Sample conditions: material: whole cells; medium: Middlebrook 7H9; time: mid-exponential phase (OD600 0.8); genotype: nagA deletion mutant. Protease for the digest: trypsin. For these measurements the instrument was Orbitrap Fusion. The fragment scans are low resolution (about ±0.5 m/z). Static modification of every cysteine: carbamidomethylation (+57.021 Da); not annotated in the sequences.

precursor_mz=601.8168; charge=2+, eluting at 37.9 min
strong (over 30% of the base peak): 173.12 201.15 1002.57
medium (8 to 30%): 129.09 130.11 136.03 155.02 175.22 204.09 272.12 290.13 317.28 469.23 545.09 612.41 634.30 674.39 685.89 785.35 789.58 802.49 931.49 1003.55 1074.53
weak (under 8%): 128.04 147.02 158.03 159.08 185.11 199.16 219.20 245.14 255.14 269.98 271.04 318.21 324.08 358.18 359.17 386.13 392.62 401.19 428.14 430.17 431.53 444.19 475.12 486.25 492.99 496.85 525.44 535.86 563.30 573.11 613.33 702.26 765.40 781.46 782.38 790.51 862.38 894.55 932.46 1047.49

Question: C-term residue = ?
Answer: Lysine [K].

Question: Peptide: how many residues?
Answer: Residue count: 11.

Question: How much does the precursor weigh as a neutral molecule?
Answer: The neutral mass is 1201.619 Da, from (m/z − 1.00728) × 2.

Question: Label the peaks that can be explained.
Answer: 129.09 is y1-H2O | 147.02 is y1 | 173.12 is a2 | 201.15 is b2 | 204.09 is y2 | 272.12 is b3 | 317.28 is y3 | 401.19 is b4 | 674.39 is y6 | 785.35 is y7-NH3 | 802.49 is y7 | 931.49 is y8 | 932.46 is y8 iso1 | 1002.57 is y9 | 1003.55 is y9 iso1

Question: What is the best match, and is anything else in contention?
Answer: TVAEQDELLGK, almost certain